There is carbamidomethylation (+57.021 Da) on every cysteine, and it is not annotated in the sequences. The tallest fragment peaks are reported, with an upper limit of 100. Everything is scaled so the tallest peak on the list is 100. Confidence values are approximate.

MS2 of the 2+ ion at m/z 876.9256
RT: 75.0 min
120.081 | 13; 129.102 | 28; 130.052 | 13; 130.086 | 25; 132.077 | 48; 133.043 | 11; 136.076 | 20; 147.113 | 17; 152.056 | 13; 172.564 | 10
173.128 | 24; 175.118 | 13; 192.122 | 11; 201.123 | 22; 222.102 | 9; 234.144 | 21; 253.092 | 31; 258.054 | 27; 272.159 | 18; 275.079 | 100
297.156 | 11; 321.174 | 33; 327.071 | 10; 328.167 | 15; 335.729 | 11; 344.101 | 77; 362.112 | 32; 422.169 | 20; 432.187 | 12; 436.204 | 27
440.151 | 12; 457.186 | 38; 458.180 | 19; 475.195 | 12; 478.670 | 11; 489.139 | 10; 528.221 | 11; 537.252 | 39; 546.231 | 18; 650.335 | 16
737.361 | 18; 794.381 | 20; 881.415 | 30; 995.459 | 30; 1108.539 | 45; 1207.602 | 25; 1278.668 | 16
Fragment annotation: y1 = 147.113; y2 = 234.144; y3 = 321.174; y4 = 436.204; y5 = 537.252; y6 = 650.335; y7 = 737.361; y8 = 794.381; y9 = 881.415; y10 = 995.459; y11 = 1108.539; y12 = 1207.602; y13 = 1278.668; b2 = 275.079; b3 = 362.112; b4 = 475.195; b5 = 546.231; y1-H2O = 129.102; y1-NH3 = 130.086; b2-NH3 = 258.054; b3-H2O = 344.101; b4-H2O = 457.186; b5-H2O = 528.221; int(SL-CO) = 173.128; int(SL) = 201.123; int(SLA) = 272.159; int(CSLA) = 432.187; imm(C(cam)) = 133.043
Ranked matches: {"NCSLAVLNSGSLTDSSK": "99%"}
Modifications: only the fixed ones | Formula: C70H121N21O29S | Theoretical neutral mass: 1751.8360 Da | Precursor mass error: +0.4 ppm | Explained intensity: 72% | Bond coverage: 15 of 16 | Precursor neutral mass: 1751.837 Da | Residues the ladder does not order: N1-C2

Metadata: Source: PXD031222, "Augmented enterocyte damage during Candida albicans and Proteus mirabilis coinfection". Species in the dataset: Candida albicans and Proteus mirabilis HI4320. Recorded for this sample: strain: HI4320; medium: KBM cell culture medium; treatment: none (unconditioned medium); time: 5 h. Proteolysis: trypsin. Instrument used: Q Exactive HF.